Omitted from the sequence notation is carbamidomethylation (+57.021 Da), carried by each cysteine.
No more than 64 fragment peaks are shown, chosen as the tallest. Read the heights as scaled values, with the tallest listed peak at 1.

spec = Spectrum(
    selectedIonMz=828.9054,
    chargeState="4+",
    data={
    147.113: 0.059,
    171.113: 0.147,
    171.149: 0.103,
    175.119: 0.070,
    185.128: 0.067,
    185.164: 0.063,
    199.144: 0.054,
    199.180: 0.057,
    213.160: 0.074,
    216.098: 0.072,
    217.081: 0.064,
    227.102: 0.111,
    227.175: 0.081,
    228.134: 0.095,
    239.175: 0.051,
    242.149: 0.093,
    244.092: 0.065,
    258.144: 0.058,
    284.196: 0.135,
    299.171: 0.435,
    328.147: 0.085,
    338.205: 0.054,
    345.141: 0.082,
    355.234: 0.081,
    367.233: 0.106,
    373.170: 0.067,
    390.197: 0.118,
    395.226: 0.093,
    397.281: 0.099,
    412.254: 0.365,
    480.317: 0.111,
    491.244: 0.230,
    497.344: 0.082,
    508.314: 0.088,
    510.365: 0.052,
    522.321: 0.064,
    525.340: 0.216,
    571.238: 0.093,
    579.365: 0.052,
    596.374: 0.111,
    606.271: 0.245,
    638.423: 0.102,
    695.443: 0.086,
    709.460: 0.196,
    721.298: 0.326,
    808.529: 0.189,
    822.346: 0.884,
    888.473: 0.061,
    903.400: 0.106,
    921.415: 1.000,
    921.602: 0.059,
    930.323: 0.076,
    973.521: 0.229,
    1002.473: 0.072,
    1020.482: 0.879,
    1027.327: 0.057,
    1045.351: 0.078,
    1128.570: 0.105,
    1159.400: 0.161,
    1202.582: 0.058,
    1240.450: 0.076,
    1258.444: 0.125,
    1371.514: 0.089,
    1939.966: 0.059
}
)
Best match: GLQLILAVLNPETNEDEDDNVVVTDDTNEK, 99%
Elemental formula: C139H226N36O57
Cleavages seen: 15 of 29
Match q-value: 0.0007
Precursor neutral mass: 3311.592 Da
Stretches of unproven order: G1-L2, L9-V21, N28-E29
Ion assignments: y1 (147.113); b2 (171.113); internal-VV-CO (171.149); internal-LA (185.128); internal-VL-CO (185.164); internal-VV (199.144); internal-LI-CO (199.180); internal-VL (213.160); internal-TN (216.098); internal-TD (217.081); internal-PE (227.102); internal-LI (227.175); internal-LN (228.134); internal-LQ (242.149); internal-NE (244.092); y2-H2O (258.144); internal-LAV (284.196); b3 (299.171); internal-PET (328.147); internal-ETN (345.141); internal-LQL (355.234); y3-NH3 (373.170); y3 (390.197); b4-NH3 (395.226); internal-ILAV (397.281); b4 (412.254); y4 (491.244); a5 (497.344); b5-NH3 (508.314); b5 (525.340); internal-PETNE (571.238); y5 (606.271); b6 (638.423); b7 (709.460); y6 (721.298); b8 (808.529); y7 (822.346); y8-H2O (903.400); y8 (921.415); y9-H2O (1002.473); y9 (1020.482)

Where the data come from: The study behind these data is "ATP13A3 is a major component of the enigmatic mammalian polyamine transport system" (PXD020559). The sample was sourced from Cricetulus griseus. Digestion was done with trypsin. Which instrument? Q Exactive HF. Multiply charged fragments may be listed at their singly charged m/z, since the data were charge-deconvoluted.